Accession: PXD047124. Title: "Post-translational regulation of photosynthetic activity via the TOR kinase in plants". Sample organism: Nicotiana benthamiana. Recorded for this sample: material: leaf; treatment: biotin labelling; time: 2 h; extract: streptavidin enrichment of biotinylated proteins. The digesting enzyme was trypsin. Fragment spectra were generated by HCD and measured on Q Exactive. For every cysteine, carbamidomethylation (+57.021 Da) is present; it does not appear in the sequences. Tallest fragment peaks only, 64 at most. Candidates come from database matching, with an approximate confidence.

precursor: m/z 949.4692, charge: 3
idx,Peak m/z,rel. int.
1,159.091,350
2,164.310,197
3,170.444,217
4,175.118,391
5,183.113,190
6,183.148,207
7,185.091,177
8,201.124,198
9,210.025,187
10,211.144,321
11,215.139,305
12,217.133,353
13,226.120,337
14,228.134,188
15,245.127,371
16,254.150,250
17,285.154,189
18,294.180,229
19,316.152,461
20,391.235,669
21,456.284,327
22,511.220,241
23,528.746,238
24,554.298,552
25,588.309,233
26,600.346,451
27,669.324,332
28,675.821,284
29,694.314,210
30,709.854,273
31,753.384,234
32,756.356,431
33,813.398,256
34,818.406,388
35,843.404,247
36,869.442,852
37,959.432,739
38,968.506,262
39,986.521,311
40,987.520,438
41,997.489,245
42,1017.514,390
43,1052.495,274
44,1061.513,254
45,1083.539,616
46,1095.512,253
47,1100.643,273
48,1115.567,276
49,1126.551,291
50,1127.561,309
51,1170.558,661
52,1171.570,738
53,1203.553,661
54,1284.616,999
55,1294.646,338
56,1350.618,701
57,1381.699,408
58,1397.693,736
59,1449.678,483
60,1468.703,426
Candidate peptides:
#1 DKLVDDSGEPFFVLNSDVISDYPFK (confidence 0.90)
Mods: none | Error: +5.6 ppm | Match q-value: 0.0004
Labelled peaks:
294.180,y2
391.235,y3
554.298,y4
669.324,y5
756.356,y6
869.442,y7
968.506,y8
1083.539,y9
1170.558,y10
1284.616,y11
1397.693,y12
456.284,b4
959.432,b9
528.746,b10²⁺
1203.553,b11
1350.618,b12
675.821,b12²⁺
1449.678,b13
226.120,b2-H2O
183.113,int(IS-H2O)
201.124,int(IS)
217.133,int(PF-CO)
228.134,int(LN)
245.127,int(PF)
316.152,int(ISD)
1171.570,y10 iso1